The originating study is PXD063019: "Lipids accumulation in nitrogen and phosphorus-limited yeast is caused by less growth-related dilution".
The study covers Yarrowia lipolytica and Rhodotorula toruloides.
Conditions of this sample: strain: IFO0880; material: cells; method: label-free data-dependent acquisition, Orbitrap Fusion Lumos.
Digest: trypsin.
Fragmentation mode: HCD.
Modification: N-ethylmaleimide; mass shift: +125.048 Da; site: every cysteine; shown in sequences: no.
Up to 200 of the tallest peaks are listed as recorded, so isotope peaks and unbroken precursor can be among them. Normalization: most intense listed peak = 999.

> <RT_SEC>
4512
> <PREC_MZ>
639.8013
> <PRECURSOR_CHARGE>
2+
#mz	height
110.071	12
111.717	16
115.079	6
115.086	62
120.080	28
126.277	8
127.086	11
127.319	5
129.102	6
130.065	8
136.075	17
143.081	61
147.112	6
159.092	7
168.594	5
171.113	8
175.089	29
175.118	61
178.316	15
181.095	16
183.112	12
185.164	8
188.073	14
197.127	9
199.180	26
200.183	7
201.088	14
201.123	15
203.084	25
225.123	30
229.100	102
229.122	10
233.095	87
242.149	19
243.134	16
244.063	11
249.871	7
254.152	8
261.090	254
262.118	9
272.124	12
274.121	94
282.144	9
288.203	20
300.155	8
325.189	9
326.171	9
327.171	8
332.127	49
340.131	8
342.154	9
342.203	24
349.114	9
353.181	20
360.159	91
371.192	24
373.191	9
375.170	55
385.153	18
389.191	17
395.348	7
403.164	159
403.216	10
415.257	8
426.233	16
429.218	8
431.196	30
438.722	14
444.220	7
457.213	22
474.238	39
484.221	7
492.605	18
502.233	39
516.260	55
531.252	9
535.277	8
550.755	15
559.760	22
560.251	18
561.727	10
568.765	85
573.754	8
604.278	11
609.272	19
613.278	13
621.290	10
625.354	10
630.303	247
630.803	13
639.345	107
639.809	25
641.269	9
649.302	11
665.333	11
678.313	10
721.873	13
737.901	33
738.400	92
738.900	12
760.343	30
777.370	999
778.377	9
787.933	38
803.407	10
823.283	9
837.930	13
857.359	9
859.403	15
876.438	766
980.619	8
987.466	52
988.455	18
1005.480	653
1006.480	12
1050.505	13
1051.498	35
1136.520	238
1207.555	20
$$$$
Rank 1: AAMEVFNCLR
Match probability: 99%
Modifications: only the fixed ones | Formula: C55H87N15O16S2 | Calculated mass: 1277.5897 Da | Precursor error: -1.3 ppm | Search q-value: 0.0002 | Observed mass: 1277.588 Da | Order not shown by the fragments: none
Fragment annotation: 115.086 a2, 120.080 imm F, 143.081 b2, 175.089 int AM-CO, 175.118 y1, 203.084 int AM, 233.095 int ME-CO, 261.090 int ME, 262.118 int FN, 274.121 b3, 288.203 y2, 332.127 int AME, 360.159 int MEV, 375.170 a4, 385.153 b4-H2O, 389.191 y5²⁺, 403.164 b4, 431.196 int AMEV, 438.722 y6²⁺, 474.238 a5, 484.221 b5-H2O, 502.233 b5, 516.260 y3, 559.760 y8-H2O²⁺, 560.251 y8-NH3²⁺, 568.765 y8²⁺, 604.278 y9²⁺, 613.278 y4-NH3, 630.303 y4, 649.302 b6, 760.343 y5-NH3, 777.370 y5, 778.377 y5 13C, 859.403 y6-NH3, 876.438 y6, 987.466 y7-H2O, 988.455 y7-NH3, 1005.480 y7, 1006.480 y7 13C, 1136.520 y8, 1207.555 y9